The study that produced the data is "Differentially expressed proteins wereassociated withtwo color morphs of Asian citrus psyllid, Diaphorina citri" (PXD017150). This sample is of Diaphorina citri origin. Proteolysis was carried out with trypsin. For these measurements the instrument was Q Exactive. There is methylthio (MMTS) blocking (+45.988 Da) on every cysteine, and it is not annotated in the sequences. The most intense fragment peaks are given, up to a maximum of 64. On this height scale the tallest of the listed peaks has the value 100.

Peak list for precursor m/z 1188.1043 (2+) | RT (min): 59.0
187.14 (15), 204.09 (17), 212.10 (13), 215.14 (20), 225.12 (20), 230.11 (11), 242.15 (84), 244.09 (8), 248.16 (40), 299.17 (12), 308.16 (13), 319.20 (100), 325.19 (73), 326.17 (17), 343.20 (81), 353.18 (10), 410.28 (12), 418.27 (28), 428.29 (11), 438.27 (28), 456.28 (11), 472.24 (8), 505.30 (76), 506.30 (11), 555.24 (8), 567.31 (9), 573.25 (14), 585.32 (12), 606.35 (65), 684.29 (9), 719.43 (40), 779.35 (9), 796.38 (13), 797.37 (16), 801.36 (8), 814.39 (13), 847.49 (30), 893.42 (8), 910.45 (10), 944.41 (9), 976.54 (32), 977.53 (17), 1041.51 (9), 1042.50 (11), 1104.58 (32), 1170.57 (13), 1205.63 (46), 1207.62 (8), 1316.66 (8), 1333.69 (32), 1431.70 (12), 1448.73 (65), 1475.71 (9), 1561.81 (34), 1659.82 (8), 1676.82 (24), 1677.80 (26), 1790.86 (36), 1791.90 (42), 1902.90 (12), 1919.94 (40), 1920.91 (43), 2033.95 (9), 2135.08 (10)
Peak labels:
y2 +TK: 248.16
y3 +A: 319.20
y4 +V: 418.27
y5 +S: 505.30
y6 +T: 606.35
y7 +L: 719.43
y8 +Q: 847.49
y9 +E: 976.54
y10 +Q: 1104.58
y11 +T: 1205.63
y12 +Q: 1333.69
y13 +D: 1448.73
y14 +L: 1561.81
y15 +D: 1676.82
y16 +N: 1790.86
y17 +E: 1919.94
b2 +IQ: 242.15
b3 +T: 343.20
b4 +I: 456.28
b5 +E: 585.32
b7 +ND: 814.39
b9 +LD: 1042.50
b10 +Q: 1170.57
y12-NH3: 1316.66
y13-NH3: 1431.70
y15-NH3: 1659.82
y17-NH3: 1902.90
b2-NH3: 225.12
b3-H2O: 325.19
b3-NH3: 326.17
b4-H2O: 438.27
b5-H2O: 567.31
b7-H2O: 796.38
b7-NH3: 797.37
b8-NH3: 910.45
a4: 428.29
internal-TI-CO: 187.14
internal-QT-H2O: 212.10
internal-TI: 215.14
internal-QT: 230.11
internal-EN: 244.09
internal-QTIE: 472.24
Possible sequences:
  IQTIENDLDQTQEQLTSVATK (0.99)
Chemical formula: C99H167N27O40; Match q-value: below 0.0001; Protein's organism: Diaphorina citri